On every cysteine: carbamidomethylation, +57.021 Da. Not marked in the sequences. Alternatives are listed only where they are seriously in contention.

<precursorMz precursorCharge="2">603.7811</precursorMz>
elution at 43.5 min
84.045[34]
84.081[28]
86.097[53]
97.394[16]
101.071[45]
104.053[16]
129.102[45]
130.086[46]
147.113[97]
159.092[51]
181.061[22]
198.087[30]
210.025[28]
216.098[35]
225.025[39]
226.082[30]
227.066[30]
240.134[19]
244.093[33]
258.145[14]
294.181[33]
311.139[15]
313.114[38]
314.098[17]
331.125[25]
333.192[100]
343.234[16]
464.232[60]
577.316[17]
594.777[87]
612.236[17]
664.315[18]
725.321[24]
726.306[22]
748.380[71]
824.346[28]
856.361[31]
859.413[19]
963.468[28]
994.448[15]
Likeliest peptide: QDSQGNIMWK, 99%
Modifications: none | Mass error: -1.9 ppm | Cleavages seen: 7 of 9 | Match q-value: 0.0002 | Protein: Tyrosinase copper-binding domain-containing protein (PLOB_00027709, A0ABN8NRX3) | Location: 296-305 | Taxon: Porites lobata
Labelled peaks: 147.113 [y1 +K], 333.192 [y2 +W], 464.232 [y3 +M], 577.316 [y4 +I], 748.380 [y6 +GN], 963.468 [y8 +SQ], 244.093 [b2 +QD], 331.125 [b3 +S], 129.102 [y1-H2O], 130.086 [y1-NH3], 859.413 [y7-NH3], 226.082 [b2-H2O], 227.066 [b2-NH3], 313.114 [b3-H2O], 314.098 [b3-NH3], 612.236 [b6-H2O], 725.321 [b7-H2O], 726.306 [b7-NH3], 856.361 [b8-H2O], 101.071 [a1], 216.098 [a2], 594.777 [prec-H2O 2+], 84.045 [Imm-Q-NH3], 84.081 [Imm-K-NH3], 86.097 [Imm-L/I], 104.053 [Imm-M], 159.092 [Imm-W]

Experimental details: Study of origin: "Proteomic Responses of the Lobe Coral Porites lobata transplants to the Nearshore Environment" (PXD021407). Taxonomy: Porites lobata. Sample details: material: coral fragment; extract: host S9 post-mitochondrial protein fraction, tryptic digest. Proteins were proteolysed with trypsin. The measurements used Q Exactive as the mass spectrometer and HCD for fragmentation.